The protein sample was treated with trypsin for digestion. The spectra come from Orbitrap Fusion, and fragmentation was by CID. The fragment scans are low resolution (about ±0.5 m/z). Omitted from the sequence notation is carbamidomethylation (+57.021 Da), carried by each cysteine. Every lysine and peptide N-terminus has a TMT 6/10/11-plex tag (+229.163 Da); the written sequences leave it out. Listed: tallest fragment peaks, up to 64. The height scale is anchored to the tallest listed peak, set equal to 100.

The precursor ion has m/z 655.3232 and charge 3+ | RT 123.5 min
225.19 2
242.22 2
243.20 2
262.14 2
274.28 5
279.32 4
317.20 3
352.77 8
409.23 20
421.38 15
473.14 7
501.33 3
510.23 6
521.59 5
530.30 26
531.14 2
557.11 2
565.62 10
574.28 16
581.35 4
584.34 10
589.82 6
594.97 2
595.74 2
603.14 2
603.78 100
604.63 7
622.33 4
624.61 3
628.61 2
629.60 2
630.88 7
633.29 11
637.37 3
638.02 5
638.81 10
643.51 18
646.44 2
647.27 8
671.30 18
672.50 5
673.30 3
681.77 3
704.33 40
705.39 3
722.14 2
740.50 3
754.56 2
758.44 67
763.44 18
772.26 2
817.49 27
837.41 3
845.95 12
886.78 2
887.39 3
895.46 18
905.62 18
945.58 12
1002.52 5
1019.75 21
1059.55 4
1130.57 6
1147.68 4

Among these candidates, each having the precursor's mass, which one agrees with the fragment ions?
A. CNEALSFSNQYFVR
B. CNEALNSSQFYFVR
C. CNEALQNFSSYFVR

C. The counts of b and y ions that match are 10 for A, 9 for B and 16 for C.

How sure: secure, 99%
Peak annotations: 603.78 -> b8(2+) | 758.44 -> y6 | 704.33 -> b4 | 817.49 -> b5 | 530.30 -> b7(2+) | 1019.75 -> y8 | 409.23 -> b5(2+) | 671.30 -> y5 | 763.44 -> b11-18(2+) | 895.46 -> b13(2+) | 905.62 -> y7 | 574.28 -> y9(2+) | 421.38 -> y3 | 845.95 -> b12(2+) | 945.58 -> b6 | 633.29 -> b3 | 584.34 -> y4 | 565.62 -> y9-18(2+) | 352.77 -> b4(2+) | 630.88 -> y10(2+) | 510.23 -> y8(2+) | 274.28 -> y2 | 1147.68 -> y9 | 1059.55 -> b7 | 740.50 -> y6-18 | 705.39 -> b4+i